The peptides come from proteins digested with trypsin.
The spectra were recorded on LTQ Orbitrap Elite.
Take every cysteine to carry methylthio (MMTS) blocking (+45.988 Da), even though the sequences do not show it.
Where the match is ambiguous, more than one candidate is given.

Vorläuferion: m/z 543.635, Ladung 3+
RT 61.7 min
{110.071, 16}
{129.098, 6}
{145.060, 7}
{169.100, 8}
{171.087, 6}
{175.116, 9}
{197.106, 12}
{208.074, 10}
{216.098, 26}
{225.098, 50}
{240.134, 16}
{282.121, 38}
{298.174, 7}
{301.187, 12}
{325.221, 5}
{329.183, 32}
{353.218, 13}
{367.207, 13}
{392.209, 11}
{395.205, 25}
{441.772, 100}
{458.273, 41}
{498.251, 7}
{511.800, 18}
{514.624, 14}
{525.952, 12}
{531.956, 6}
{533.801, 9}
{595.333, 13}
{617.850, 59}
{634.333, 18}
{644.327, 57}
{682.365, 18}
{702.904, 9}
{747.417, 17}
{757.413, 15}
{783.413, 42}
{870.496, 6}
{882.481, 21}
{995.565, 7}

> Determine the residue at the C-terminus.
Arginine (R)

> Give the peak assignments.
y4	458.273
y5	595.333
y6	682.365
y7	783.413
y7 2+	392.209
y8	882.481
y9	995.565
y10 2+	533.801
y12 2+	617.850
y14 2+	702.904
y15 3+	514.624
b2	225.098
b3	282.121
b4	395.205
b7	634.333
b8	747.417
a2	197.106
a4	367.207
internal PAA	240.134
internal IPAA	353.218
immonium H	110.071

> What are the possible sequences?
SHGIPAALVTSHPSVR
Confidence: 99%
Alternatives: none